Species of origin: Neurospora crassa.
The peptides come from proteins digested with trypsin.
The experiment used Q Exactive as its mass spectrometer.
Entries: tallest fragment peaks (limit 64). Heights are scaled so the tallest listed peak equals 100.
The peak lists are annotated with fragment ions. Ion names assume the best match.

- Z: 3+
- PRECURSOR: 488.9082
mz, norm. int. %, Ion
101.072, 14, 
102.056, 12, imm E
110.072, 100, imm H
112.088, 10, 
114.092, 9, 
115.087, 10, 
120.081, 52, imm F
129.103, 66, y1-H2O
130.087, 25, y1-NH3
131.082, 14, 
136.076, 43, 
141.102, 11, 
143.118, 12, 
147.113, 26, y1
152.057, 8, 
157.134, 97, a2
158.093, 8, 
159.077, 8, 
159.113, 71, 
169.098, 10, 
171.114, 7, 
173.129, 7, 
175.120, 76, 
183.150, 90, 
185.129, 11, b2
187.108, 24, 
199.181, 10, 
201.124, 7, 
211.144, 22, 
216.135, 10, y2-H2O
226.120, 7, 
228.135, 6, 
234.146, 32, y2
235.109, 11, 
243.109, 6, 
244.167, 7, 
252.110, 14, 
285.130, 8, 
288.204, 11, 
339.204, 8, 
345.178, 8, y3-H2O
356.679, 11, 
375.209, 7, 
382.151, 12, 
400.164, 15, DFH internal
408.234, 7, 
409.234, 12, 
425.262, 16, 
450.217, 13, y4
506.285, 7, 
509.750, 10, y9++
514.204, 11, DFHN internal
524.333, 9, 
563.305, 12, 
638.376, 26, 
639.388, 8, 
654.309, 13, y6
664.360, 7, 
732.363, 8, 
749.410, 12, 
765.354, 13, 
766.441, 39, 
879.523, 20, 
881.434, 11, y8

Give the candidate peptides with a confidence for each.
AIDFHNLGFSESK - 99%

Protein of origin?
Multifunctional protein pyr-3 (pyr-3, Q7S8A6), residues 828 to 840.

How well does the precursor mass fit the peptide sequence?
Error -1.2 ppm vs. calculated m/z 488.9088.

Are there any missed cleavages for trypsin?
Missed cleavages: none.

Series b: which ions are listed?
b2.